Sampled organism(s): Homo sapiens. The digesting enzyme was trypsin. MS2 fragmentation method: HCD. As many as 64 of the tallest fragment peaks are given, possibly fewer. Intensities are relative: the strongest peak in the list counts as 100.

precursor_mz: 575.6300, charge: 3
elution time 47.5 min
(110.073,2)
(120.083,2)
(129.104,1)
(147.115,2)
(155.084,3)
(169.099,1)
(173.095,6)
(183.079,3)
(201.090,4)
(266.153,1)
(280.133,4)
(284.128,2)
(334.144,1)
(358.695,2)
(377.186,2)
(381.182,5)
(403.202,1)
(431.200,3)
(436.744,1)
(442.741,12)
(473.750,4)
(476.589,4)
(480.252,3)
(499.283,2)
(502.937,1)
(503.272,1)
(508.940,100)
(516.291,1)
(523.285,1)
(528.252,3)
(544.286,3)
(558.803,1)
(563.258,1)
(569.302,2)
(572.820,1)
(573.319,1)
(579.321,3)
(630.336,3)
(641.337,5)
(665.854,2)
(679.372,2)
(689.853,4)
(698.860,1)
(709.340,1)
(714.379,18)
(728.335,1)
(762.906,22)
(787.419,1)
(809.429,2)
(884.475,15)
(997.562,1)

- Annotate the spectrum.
  147.115 y_1 +K; 480.252 y_4 +AFD; 579.321 y_5 +V; 358.695 y_6^2 +H; 787.419 y_7 +A; 884.475 y_8 +P; 442.741 y_8^2; 997.562 y_9 +I; 499.283 y_9^2; 572.820 y_10^2 +F; 630.336 y_11^2 +D; 665.854 y_12^2 +A; 714.379 y_13^2 +P; 476.589 y_13^3; 762.906 y_14^2 +P; 508.940 y_14^3; 201.090 b_2 +Q(+0.98)A; 728.335 b_7; 129.104 y_1-18; 183.079 b_2-18; 280.133 b_3-18; 377.186 b_4-18; 563.258 b_6-18; 173.095 a_2; 169.099 AP internal; 266.153 APP internal; 284.128 PAD internal; 334.144 ADF internal; 381.182 PPAD internal; 431.200 PADF internal; 528.252 PPADF internal; 544.286 PADFI internal; 641.337 PPADFI internal; 110.073 Imm-H; 120.083 Imm-F; 573.319 y_10^2 13C

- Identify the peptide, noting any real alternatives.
  Q(+0.98)APPADFIPAHVAFDK (98%)